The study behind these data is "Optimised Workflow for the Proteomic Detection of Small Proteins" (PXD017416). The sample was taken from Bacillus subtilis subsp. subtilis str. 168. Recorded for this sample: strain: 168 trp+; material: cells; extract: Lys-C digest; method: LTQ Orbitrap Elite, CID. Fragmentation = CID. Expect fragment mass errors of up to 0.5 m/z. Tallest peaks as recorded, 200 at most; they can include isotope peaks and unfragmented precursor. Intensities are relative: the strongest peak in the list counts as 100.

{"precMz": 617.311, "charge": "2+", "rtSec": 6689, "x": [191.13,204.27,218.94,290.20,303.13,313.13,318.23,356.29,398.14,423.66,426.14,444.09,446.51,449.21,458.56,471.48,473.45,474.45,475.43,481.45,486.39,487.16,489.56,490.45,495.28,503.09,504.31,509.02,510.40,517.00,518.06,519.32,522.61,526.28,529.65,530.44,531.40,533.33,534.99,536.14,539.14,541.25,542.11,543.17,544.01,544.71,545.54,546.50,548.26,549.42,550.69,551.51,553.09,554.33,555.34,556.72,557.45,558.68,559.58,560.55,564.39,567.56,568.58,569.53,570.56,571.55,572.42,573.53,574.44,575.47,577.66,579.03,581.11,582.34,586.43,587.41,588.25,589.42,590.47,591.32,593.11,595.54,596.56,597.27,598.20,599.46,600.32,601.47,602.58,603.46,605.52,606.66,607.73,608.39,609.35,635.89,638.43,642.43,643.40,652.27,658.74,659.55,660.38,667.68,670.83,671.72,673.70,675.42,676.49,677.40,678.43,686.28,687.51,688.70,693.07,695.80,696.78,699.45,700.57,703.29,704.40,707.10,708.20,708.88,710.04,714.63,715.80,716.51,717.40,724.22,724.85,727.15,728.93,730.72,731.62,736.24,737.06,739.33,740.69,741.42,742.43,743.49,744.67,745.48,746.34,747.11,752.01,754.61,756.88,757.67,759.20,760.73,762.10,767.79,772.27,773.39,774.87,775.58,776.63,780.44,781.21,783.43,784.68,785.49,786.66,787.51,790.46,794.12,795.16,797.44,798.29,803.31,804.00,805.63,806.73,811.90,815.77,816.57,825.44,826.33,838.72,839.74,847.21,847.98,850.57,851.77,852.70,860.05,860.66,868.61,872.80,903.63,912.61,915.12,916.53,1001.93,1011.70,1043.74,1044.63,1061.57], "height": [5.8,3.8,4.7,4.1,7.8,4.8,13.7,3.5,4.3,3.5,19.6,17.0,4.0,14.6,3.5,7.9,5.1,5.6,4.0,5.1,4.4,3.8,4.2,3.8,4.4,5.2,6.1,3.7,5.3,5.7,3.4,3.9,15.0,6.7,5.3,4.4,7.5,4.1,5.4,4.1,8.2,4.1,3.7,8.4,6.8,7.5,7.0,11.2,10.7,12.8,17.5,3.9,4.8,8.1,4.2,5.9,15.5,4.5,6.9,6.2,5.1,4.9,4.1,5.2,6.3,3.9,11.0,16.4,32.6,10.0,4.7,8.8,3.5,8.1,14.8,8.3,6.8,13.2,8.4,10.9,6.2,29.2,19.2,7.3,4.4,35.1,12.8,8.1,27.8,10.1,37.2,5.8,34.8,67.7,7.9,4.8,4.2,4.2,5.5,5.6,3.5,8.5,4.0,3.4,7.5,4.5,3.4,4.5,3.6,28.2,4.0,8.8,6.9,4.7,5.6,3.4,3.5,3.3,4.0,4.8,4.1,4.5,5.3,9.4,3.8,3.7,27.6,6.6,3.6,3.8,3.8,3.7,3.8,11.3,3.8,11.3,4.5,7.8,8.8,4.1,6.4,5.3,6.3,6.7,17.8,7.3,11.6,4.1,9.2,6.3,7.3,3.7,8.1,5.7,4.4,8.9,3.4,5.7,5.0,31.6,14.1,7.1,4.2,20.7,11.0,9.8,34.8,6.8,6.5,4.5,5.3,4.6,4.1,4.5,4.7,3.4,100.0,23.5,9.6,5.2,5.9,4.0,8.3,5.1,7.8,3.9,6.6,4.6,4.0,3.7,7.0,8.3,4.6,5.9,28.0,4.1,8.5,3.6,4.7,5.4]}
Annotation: 204.27 y2+ +GK, 318.23 y3+ +N, 449.21 y4+ +M, 548.26 y5+ +V, 677.40 y6+ +E, 790.46 y7+ +I, 903.63 y8+ +L, 557.45 b5+, 785.49 b7+ +EV, 916.53 b8+ +M, 313.13 b3-H2O+, 608.39 p-H2O++, 678.43 y6+ M+1, 786.66 b7+ M+1
Best match: [+43.0058]-EGTLIEVMNGK, 80% / something else, 20%
Neutral mass: 1232.607 Da